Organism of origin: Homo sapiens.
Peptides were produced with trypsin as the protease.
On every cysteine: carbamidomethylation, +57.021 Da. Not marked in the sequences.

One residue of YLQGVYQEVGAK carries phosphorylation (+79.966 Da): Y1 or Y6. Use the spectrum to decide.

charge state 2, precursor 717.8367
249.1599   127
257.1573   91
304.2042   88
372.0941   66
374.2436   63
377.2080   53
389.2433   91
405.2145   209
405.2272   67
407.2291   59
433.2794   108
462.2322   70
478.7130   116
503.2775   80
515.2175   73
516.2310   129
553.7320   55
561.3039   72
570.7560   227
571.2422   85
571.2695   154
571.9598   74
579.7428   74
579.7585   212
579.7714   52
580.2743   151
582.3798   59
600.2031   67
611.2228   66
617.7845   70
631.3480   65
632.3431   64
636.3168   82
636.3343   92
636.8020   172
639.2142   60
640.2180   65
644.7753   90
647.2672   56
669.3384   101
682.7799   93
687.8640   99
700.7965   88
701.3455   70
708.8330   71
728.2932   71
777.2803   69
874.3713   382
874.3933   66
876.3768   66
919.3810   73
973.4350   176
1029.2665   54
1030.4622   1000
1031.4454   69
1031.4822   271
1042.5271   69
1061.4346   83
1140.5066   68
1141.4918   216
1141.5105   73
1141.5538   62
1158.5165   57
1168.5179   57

Y6 accounts for y10(2+) at 579.7585, y7 at 874.3713 and y9 at 1030.4622, which Y1 cannot do. So it is Y6: YLQGVY(+79.97)QEVGAK.

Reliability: 0.99
Identified fragments: {"1030.4622": "y9", "874.3713": "y7", "570.7560": "y10-H2O(2+)", "1141.4918": "y10-NH3", "579.7585": "y10(2+)", "405.2145": "b3", "973.4350": "y8", "249.1599": "a2", "478.7130": "y8-NH3(2+)", "571.2422": "y10-NH3(2+)", "1061.4346": "b8", "636.3168": "y11(2+)", "503.2775": "y5", "1141.5105": "y10-H2O 13C", "561.3039": "b5", "708.8330": "prec-H2O(2+)", "462.2322": "b4", "1140.5066": "y10-H2O", "600.2031": "int VY(+79.97)QE", "372.0941": "int Y(+79.97)Q", "631.3480": "y6", "374.2436": "y4", "1158.5165": "y10"}